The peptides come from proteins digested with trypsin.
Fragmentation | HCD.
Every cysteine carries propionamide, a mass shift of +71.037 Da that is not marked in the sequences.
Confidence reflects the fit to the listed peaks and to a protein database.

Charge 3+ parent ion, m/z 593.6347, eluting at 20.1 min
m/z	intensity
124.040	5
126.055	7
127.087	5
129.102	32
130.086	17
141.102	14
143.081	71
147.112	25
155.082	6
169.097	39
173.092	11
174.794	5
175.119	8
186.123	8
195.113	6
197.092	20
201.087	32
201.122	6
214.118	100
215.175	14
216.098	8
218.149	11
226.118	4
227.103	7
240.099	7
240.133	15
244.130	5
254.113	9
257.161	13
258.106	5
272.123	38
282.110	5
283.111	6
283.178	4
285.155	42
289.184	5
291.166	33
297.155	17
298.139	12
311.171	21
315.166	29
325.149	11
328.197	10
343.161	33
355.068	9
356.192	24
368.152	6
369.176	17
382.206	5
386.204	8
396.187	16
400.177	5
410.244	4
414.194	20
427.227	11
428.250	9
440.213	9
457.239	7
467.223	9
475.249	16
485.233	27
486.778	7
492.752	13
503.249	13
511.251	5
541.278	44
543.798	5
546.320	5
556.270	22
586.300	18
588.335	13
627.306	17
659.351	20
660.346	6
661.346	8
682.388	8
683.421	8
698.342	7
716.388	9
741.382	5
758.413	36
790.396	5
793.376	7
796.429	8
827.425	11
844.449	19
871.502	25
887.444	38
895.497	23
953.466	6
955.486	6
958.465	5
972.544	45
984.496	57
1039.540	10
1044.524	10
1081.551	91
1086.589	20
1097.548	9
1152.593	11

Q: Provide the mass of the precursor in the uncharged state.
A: That works out to 1777.882 Da: (m/z − 1.00728) × 3.

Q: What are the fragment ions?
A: {"y1-H2O": 129.102, "y1-NH3": 130.086, "y1": 147.112, "a2": 173.092, "b2": 201.087, "y2-NH3": 201.122, "int. AAA": 214.118, "y2": 218.149, "int. AAP": 240.133, "a3": 244.130, "b3-H2O": 254.113, "b3": 272.123, "int. AAAA": 285.155, "y3": 289.184, "int. AAAP": 311.171, "a4": 315.166, "b4-H2O": 325.149, "b4": 343.161, "a5": 386.204, "b5-H2O": 396.187, "b5": 414.194, "a6": 457.239, "b6-H2O": 467.223, "b6": 485.233, "y9²⁺": 492.752, "y10²⁺": 541.278, "y5": 546.320, "b7": 556.270, "b8": 627.306, "y6": 661.346, "b9": 698.342, "y7": 790.396, "y8": 887.444, "y9": 984.496, "y10": 1081.551, "y11": 1152.593}

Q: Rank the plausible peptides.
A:
* EAAAAAAAAPPPEDEKAAK (confident)

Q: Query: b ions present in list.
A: b2, b3, b4, b5, b6, b7, b8 and b9.

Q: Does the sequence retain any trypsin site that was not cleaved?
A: Yes: after K16 (1 in all).

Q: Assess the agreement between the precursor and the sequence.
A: With a calculated m/z of 593.6355, the error comes to -1.3 ppm.